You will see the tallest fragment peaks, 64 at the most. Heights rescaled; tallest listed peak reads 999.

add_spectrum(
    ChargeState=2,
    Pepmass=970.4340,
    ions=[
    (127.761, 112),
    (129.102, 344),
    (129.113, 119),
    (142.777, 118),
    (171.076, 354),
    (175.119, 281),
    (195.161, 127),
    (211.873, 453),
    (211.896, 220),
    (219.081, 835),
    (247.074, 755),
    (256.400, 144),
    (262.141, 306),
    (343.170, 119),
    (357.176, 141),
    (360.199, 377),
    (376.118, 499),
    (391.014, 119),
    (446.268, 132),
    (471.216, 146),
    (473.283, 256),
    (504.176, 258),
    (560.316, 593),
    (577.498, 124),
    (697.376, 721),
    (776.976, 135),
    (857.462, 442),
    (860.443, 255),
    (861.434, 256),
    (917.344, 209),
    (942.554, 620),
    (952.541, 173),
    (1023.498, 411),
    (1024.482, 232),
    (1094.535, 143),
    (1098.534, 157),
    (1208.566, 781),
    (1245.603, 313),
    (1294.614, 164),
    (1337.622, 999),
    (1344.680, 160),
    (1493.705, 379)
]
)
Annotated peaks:
175.119	y(1) +R
360.199	y(3) +AN
473.283	y(4) +I
560.316	y(5) +S
697.376	y(6) +H
860.443	y(7) +Y
1023.498	y(8) +Y
1094.535	y(9) +A
1337.622	y(11) +EN
1493.705	y(13) +GV
247.074	b(2) +DM
376.118	b(3) +E
504.176	b(5) +AG
343.170	y(3)-NH3
219.081	a(2)
357.176	EAGV internal
129.113	imm(R)
Rank 1: DMEAGVENAYYHSIANR (confidence 0.99)
Mods: none
Chemical formula: C82H122N24O29S
Mass error: +0.2 ppm
Explained intensity: 53%
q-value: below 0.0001
Neutral mass: 1938.853 Da
Order taken from the database: D1-M2, E7-N8, A15-N16

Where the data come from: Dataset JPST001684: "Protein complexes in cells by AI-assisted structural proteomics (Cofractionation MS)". The biological material was derived from Bacillus subtilis subsp. subtilis str. 168. Sample conditions: strain: 168. The digestion used trypsin. Which instrument? Q Exactive.